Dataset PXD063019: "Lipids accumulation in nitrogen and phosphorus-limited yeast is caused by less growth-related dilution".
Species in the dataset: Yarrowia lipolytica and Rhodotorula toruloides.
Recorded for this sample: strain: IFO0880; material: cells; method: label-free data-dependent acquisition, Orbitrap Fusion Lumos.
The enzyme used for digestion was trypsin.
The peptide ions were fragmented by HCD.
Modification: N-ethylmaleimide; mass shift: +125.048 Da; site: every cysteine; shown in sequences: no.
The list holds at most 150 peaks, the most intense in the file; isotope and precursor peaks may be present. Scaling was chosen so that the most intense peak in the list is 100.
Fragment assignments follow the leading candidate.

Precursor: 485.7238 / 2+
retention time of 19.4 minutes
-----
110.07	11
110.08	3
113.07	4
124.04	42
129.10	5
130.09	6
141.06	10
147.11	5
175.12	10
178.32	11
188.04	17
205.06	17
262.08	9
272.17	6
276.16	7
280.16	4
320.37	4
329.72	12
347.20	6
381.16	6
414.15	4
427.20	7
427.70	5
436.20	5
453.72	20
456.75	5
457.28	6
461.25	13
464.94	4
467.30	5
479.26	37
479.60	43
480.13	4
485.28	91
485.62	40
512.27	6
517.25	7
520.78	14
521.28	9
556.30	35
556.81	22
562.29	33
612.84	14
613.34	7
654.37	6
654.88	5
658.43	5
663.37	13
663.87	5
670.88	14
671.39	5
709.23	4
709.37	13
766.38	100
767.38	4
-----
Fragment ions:
mz,ion
175.12,y1
276.16,y2
347.20,y3
461.25,y4
562.29,y5
709.37,y6
766.38,y7
205.06,b2
262.08,b3
141.06,b2-CH4SO
453.72,p-CH4SO++
Matches:
  GM(+15.99)GFTNATR, 0.99
Modifications: oxidation on M2; Formula: C39H63N13O14S; Calculated monoisotopic mass: 969.4338 Da; Precursor error: -0.8 ppm; Share of listed intensity explained: 29%; Backbone bonds with an ion: 7 of 8; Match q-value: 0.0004; Order taken from the database: G1-M2